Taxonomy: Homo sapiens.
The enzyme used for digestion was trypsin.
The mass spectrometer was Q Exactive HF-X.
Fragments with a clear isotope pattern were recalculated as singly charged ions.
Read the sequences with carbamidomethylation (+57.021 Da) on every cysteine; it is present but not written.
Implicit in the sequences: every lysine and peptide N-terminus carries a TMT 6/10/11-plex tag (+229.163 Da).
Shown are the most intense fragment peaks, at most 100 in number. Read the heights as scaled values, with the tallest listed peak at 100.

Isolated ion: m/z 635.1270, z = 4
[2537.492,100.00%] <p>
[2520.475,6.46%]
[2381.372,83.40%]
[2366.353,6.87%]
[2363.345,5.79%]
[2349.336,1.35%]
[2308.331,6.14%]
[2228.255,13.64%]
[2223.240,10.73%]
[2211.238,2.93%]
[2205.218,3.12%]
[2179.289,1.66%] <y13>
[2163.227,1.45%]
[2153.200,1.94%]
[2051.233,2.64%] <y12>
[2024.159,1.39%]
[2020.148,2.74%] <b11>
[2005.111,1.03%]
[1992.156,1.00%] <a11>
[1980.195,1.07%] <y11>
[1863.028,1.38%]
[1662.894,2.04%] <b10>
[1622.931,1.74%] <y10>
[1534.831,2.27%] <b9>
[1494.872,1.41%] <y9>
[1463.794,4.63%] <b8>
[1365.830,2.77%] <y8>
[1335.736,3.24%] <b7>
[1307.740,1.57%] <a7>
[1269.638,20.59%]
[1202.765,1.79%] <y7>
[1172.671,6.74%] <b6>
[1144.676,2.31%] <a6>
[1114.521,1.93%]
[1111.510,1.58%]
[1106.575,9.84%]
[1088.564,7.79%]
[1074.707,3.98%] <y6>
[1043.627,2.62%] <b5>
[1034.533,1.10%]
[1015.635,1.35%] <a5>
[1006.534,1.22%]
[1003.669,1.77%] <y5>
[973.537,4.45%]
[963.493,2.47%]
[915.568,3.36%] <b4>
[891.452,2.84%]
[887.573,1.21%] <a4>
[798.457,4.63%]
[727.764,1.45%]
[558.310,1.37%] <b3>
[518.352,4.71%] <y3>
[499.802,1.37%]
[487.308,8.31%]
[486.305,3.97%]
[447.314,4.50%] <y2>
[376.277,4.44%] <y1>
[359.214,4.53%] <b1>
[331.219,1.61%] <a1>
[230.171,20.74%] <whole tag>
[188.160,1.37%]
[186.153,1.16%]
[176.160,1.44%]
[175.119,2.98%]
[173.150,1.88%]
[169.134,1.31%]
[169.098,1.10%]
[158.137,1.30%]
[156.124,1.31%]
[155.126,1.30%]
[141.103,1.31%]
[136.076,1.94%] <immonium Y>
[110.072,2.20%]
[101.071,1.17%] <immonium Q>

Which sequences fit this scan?
EQAKQEYQAQKAAK [confident]

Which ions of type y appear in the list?
y1, y2, y3, y5, y6, y7, y8, y9, y10, y11, y12 and y13.

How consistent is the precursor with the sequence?
Against the calculated m/z of 635.1269, the error is +0.2 ppm.